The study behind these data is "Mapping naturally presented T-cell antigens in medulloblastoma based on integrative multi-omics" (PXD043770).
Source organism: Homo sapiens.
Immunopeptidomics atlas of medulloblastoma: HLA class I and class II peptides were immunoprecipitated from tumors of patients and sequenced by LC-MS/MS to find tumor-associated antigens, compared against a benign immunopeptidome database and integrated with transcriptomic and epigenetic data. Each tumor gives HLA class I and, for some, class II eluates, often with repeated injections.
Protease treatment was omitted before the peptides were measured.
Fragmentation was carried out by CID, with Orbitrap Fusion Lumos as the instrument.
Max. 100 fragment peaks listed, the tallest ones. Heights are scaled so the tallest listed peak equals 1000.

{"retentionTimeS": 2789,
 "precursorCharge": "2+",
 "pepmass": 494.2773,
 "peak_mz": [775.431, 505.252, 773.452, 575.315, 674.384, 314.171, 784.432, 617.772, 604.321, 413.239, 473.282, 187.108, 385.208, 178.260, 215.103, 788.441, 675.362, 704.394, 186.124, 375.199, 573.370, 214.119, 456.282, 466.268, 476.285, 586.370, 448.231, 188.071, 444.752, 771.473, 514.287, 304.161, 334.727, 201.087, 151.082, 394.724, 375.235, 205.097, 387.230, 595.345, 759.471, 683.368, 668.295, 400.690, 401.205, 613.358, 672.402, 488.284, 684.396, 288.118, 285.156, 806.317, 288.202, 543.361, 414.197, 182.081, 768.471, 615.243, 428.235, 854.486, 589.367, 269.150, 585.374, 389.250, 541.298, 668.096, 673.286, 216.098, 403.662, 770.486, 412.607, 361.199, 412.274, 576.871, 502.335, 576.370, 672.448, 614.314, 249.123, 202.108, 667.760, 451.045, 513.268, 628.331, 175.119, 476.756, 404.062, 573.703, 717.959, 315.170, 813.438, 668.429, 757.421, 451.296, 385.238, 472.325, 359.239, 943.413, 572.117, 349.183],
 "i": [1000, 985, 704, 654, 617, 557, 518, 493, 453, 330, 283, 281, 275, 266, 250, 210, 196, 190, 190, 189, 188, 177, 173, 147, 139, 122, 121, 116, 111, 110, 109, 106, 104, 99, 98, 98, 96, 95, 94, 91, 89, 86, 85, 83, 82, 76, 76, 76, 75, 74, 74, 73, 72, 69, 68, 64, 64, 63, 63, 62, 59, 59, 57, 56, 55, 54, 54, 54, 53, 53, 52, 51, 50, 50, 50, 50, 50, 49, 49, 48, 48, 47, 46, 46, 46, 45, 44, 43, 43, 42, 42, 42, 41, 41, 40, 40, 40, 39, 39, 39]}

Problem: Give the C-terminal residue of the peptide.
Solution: Residue: arginine (R).

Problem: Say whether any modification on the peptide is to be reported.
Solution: No modification to report.

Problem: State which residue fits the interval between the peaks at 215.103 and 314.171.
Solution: Peak-to-peak difference 99.068; matches valine (V), residue mass 99.068.

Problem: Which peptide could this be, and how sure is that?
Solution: {"DVVVSLAER": "99%"}

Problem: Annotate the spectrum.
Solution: y1 175.12, y2 304.16, y3 375.20, y4 488.28, y5 575.32, y6 674.38, y7 773.45, y7^2 387.23, b2 215.10, b3 314.17, b4 413.24, b6 613.36, b7 684.40, b8 813.44, b6-18 595.35, a2 187.11, internal-SLAE 401.21
Likely co-fragmented peptide: AELAVGSRW, charge 2, m/z 494.76; its peaks: b2 201.09, y1 205.10, y2 361.20, b4 385.21, y3 448.23, y4 505.25, b6 541.30, y5 604.32, b7 628.33, y6 675.36, b8 784.43, y7 788.44